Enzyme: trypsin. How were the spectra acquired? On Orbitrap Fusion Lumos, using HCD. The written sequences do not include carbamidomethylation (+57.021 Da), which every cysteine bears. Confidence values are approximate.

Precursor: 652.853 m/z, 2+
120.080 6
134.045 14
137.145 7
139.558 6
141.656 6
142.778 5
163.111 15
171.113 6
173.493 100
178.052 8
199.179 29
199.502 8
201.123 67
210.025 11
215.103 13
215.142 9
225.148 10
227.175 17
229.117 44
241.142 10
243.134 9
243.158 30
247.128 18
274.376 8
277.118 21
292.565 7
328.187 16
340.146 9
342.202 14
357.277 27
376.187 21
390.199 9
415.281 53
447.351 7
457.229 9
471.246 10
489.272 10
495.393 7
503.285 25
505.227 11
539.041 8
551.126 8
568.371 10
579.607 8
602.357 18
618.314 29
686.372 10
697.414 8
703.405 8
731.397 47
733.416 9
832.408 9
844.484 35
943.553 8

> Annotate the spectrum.
134.045 -> y1 +D; 247.128 -> y2 +I; 227.175 -> b2 +LI; 503.285 -> b4 +FE; 602.357 -> b5 +V; 731.397 -> b6 +E; 844.484 -> b7 +L; 943.553 -> b8 +V; 229.117 -> y2-H2O; 199.179 -> a2; 703.405 -> a6; 328.187 -> internal LVD; 342.202 -> internal VEL; 376.187 -> internal FEV; 390.199 -> internal IFE; 457.229 -> internal ELVD; 471.246 -> internal EVEL; 489.272 -> internal IFEV; 505.227 -> internal FEVE; 120.080 -> Imm-F

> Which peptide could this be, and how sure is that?
LIFEVELVDID (0.99)

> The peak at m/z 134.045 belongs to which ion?
The peak at m/z 134.045 is the ion y1, which here means the last residue (D), charge 1+.

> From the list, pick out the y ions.
y1 and y2.